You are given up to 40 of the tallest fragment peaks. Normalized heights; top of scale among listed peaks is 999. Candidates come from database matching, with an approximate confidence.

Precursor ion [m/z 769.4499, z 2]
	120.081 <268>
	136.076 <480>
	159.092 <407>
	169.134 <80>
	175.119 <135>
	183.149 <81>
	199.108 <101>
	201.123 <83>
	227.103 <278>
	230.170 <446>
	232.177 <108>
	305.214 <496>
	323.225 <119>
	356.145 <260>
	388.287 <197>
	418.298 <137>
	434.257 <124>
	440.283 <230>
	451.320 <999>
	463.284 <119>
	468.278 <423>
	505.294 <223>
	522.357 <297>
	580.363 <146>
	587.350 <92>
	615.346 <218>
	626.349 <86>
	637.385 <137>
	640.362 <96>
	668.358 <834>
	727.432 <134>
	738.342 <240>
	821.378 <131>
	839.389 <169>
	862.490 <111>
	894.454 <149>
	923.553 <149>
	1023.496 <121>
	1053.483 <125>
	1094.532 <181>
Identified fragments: 120.08 immonium F; 136.08 immonium Y; 305.21 cleaved tag; 440.28 a1; 451.32 y1; 468.28 b1; 580.36 y2; 587.35 a2; 615.35 b2; 727.43 y3; 923.55 y5
Putative peptide: [TMTpro]-YFPVFEK[TMTpro] 99%
Mass error: +1.0 ppm | Share of listed intensity explained: 39% | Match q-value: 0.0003 | Protein: Glutathione S-transferase A4 (Gsta4, P24472) | Species: Mus musculus

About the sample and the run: The sample under study is from Mus musculus. E15.5 ventricular samples prepared and TMTpro 16-plex labelled with the EasyPep mini MS sample prep kit; LC-MS/MS on a Q Exactive HF; Proteome Discoverer 2.2 search against UniProt at 5% FDR. Conditions of this sample: strain: C57BL/6J; material: embryonic heart ventricle; time: embryonic day 15.5; multiplexed genotypes: wild type and homozygous Actn2 p.Met228Thr (6 each). The enzyme used for digestion was trypsin. What were the spectra measured on? Q Exactive HF.